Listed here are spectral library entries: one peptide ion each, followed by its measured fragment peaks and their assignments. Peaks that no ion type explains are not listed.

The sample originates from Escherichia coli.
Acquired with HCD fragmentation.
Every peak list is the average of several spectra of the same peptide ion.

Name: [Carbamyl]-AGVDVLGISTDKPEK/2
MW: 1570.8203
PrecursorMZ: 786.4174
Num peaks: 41
115.050 10 b1
129.102 44 y1-H2O
130.087 10 y1-NH3
143.118 7 int LG-CO
147.113 18 y1
157.097 6 int GV
171.113 4 int LG
172.072 20 b2
173.128 4 int IS-CO
187.107 6 int VD-CO
201.123 11 int IS
215.102 6 int VD
243.145 29 a3
244.128 10 int DK
258.145 4 y2-H2O
271.140 39 b3
272.123 40 int GVD
304.113 5 int STD
345.176 4 int TDK
371.192 7 int GVDV
373.208 35 y3
385.207 6 int DVLG
386.167 100 b4
432.208 4 int STDK
442.229 8 int TDKP
457.240 8 a5
485.235 43 b5
501.303 28 y4
544.302 6 y10²⁺
593.836 4 y11²⁺
598.321 10 b6
616.329 4 y5
655.336 9 b7
717.379 9 y6
804.409 43 y7
917.494 13 y8
956.499 5 b10
974.514 90 y9
1087.598 55 y10
1186.663 11 y11
1301.692 23 y12
Reliability: 99%

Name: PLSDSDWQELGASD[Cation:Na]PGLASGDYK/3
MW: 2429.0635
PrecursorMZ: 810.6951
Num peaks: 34
101.071 6 immonium Q
102.055 5 immonium E
129.103 29 y1-H2O
130.087 13 y1-NH3
136.076 21 immonium Y
147.113 27 y1
155.081 7 int PG
159.076 6 int AS
159.091 22 immonium W
183.149 100 a2
201.123 9 int LS
211.144 24 b2
260.087 4 int SGD
268.165 6 int PGL
298.175 8 b3
310.177 40 y2
315.143 5 int WQ
331.125 5 int ASGD
339.203 5 int PGLA
405.125 10 int SDSD
454.232 8 y9²⁺
482.224 8 y4
569.256 15 y5
615.261 13 b6
640.294 15 y6
753.374 4 y7
801.330 11 b7
802.346 6 b7 isotope
907.450 27 y9
1131.489 4 y11
1259.555 10 y13
1372.627 5 y14
1501.681 7 y15
1523.645 5 b14
Reliability: 99%

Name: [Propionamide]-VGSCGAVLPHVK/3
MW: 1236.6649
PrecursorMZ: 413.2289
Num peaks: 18
110.072 40 immonium H
129.102 18 y1-H2O
130.086 10 y1-NH3
147.113 16 y1
200.140 6 a2
228.134 6 b2
232.076 8 int CGA
240.650 9 y4²⁺
246.181 18 y2
334.187 26 int PHV
348.204 7 int LPH
383.240 37 y3
480.293 100 y4
528.223 18 b6-H2O
546.235 9 b6
593.377 19 y5
692.446 10 y6
820.507 11 y8
Reliability: 99%